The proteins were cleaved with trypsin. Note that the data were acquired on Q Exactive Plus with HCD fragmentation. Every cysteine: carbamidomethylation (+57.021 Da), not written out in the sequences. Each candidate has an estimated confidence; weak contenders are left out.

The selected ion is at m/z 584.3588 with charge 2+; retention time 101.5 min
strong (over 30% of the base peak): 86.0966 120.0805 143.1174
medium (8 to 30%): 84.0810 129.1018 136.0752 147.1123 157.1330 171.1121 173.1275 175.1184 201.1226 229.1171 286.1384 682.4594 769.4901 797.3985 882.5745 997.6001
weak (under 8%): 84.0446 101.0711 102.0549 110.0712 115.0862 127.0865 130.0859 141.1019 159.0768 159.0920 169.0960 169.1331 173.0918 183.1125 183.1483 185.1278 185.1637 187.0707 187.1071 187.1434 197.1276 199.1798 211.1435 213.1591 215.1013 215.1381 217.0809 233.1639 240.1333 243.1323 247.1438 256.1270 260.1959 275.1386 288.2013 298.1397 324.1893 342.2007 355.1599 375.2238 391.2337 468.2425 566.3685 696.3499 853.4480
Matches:
* AVN(deam)LSVPLVVR (prob. 0.99)
Molecular formula: C53H94N14O15 | Calculated mass: 1166.7023 Da | Precursor error: +0.6 ppm | Matched intensity: 57% | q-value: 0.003
Assignments:
  175.1184 y1
  682.4594 y6
  769.4901 y7
  882.5745 y8
  997.6001 y9
  171.1121 b2
  286.1384 b3
  566.3685 y5-NH3
  468.2425 b5-H2O
  143.1174 a2
  169.0960 internal SV-H2O
  169.1331 internal VP-CO
  173.1275 internal LS-CO
  183.1125 internal LS-H2O
  183.1483 internal PL-CO
  185.1637 internal LV-CO
  187.1071 internal SV
  197.1276 internal VP
  201.1226 internal LS
  211.1435 internal PL
  213.1591 internal LV
  215.1013 internal VN(deam)
  229.1171 internal N(deam)L
  86.0966 immonium L/I